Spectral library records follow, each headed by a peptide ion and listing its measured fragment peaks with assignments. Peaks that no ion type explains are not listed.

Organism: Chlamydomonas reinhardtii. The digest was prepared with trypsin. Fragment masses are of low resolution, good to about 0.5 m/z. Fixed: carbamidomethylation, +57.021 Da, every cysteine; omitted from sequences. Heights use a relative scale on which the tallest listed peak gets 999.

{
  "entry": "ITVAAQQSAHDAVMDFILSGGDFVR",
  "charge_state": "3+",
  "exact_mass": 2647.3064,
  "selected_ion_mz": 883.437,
  "mz": [421.31, 536.37, 593.39, 646.92, 650.35, 651.34, 737.42, 738.42, 770.09, 832.44, 834.54, 842.52, 843.67, 850.55, 851.45, 900.16, 956.78, 991.31, 1000.28, 1057.27, 1114.73, 1188.38, 1237.82],
  "I": [111, 136, 325, 111, 999, 353, 714, 229, 331, 115, 218, 127, 371, 423, 180, 645, 665, 627, 827, 281, 179, 306, 511],
  "ann": ["y3", "y4", "y5", "b13²⁺", "y6", "y6+i", "y7", "y7+i", "b15²⁺", "y8-H2O", "b16-H2O²⁺", "a9", "b16²⁺", "y8", "y8+i", "b17²⁺", "b18²⁺", "b19-H2O²⁺", "b19²⁺", "b21²⁺", "b22²⁺", "b23²⁺", "b24²⁺"]
}
Conf.: 0.99

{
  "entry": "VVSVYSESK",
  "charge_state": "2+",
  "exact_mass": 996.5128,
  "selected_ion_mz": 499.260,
  "mz": [171.20, 199.13, 268.20, 286.22, 345.25, 367.35, 385.33, 450.32, 490.20, 613.36, 614.30, 712.42, 713.37, 799.42, 800.42, 898.51],
  "I": [164, 224, 26, 34, 28, 61, 30, 54, 438, 186, 62, 64, 24, 999, 454, 20],
  "ann": ["a2", "b2", "b3-H2O", "b3", "y3-H2O", "b4-H2O", "b4", "y4", "p-H2O²⁺", "y5", "y5+i", "y6", "y6+i", "y7", "y7+i", "y8"]
}
Conf.: 0.99

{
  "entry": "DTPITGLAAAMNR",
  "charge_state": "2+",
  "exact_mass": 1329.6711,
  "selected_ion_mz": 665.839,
  "mz": [289.19, 420.23, 427.25, 491.31, 492.23, 510.34, 528.31, 557.98, 562.32, 563.30, 567.41, 633.34, 634.38, 656.67, 680.40, 698.41, 699.46, 746.49, 751.45, 769.50, 770.49, 803.49, 804.51, 822.50, 840.52, 841.52, 904.52, 905.55, 911.54, 912.51, 1042.58, 1114.65],
  "I": [35, 101, 29, 150, 34, 34, 48, 999, 160, 37, 25, 150, 37, 171, 43, 73, 28, 49, 37, 115, 61, 155, 54, 24, 115, 46, 126, 51, 77, 32, 41, 27],
  "ann": ["y2", "y3", "b4", "y4", "y4+i", "b5-H2O", "b5", "y11²⁺", "y5", "y5+i", "b6-H2O", "y6", "y6+i", "p-H2O²⁺", "b7-H2O", "b7", "b7+i", "y7", "b8-H2O", "b8", "b8+i", "y8", "y8+i", "b9-H2O", "b9", "b9+i", "y9", "y9+i", "b10", "b10+i", "b11", "y11"]
}
Conf.: 0.99